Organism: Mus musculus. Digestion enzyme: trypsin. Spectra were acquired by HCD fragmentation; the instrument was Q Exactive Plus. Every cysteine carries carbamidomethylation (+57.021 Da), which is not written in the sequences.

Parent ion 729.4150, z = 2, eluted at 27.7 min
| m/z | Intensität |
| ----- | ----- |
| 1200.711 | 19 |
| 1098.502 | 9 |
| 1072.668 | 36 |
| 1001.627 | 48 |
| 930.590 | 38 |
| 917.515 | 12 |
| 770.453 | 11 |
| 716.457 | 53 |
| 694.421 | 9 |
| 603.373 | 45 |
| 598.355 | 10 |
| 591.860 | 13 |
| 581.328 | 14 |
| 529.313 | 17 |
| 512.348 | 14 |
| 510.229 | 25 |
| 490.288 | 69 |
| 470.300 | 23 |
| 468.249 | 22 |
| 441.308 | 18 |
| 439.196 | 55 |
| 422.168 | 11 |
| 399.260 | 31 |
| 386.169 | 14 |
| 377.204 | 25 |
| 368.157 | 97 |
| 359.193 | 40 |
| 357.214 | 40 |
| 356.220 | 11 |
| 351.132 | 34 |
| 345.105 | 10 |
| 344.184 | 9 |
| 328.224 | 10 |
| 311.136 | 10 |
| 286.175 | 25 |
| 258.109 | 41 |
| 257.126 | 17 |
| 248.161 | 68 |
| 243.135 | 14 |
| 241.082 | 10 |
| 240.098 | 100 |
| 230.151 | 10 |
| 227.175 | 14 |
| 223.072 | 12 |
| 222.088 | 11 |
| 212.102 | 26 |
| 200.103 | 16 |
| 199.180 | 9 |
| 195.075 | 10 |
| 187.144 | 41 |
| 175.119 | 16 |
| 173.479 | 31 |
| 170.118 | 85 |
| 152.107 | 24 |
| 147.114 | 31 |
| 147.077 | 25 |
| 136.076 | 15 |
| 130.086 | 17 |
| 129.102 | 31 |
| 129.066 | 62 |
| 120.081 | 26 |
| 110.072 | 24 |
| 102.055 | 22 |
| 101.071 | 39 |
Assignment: EQQAAK[+86.0368]LILETK
Probability: 0.90
Elemental formula: C64H112N16O22 | Precursor mass error: +1.2 ppm | Explained intensity: 66% | Bond coverage: 10 of 11 | Species: Mus musculus | Observed mass: 1456.815 Da
Marked peaks: 101.071 Q immonium, 102.055 a1, 129.102 y1-H2O, 130.086 y1-NH3, 147.114 y1, 199.180 internal LI-CO, 200.103 internal QA, 227.175 internal LI, 230.151 y2-H2O, 240.098 b2-H2O, 241.082 b2-NH3, 243.135 internal LE, 248.161 y2, 257.126 internal QQ, 258.109 b2, 286.175 internal AK[+86.0368], 328.224 internal K[+86.0368]L, 344.184 internal LET, 356.220 internal ILE, 357.214 internal AAK[+86.0368], 359.193 y3-H2O, 368.157 b3-H2O, 377.204 y3, 386.169 b3, 399.260 internal AK[+86.0368]L, 439.196 b4-H2O, 441.308 internal K[+86.0368]LI, 470.300 internal AAK[+86.0368]L, 490.288 y4, 510.229 b5-H2O, 512.348 internal AK[+86.0368]LI, 591.860 y10-H2O²⁺, 603.373 y5, 716.457 y6, 930.590 y7, 1001.627 y8, 1072.668 y9